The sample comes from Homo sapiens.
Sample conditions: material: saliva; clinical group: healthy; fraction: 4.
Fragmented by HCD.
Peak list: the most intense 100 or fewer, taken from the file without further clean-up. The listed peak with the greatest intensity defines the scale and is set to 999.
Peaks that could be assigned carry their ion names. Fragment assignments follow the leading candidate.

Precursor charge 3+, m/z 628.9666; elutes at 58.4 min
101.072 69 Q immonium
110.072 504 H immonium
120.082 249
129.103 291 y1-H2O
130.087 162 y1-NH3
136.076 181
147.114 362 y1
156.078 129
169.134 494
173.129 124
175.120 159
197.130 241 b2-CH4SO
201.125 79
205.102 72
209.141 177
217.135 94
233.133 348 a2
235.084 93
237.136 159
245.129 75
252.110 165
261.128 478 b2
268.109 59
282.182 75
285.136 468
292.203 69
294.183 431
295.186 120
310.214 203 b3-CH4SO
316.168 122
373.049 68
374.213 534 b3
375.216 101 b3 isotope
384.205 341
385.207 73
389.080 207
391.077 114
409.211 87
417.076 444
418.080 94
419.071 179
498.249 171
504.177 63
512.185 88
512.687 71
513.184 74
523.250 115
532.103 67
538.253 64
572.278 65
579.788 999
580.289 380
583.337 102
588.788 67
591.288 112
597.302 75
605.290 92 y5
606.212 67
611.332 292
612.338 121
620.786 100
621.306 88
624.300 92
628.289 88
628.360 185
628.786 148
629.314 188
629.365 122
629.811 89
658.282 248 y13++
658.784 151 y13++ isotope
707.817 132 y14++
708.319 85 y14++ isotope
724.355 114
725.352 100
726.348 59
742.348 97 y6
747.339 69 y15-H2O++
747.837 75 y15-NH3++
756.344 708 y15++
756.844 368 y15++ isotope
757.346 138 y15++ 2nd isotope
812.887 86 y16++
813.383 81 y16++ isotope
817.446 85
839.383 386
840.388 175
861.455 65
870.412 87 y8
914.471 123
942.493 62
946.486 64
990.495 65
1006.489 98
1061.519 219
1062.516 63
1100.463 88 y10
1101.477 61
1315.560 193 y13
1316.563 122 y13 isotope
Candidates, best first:
- M[+15.9949]LLPVGSADDGAHSQNEK (99%)
Modifications: oxidation on M1 | Theoretical neutral mass: 1883.8683 Da | Protein match: Cytosolic non-specific dipeptidase (CNDP2, Q96KP4) | Neutral mass: 1883.878 Da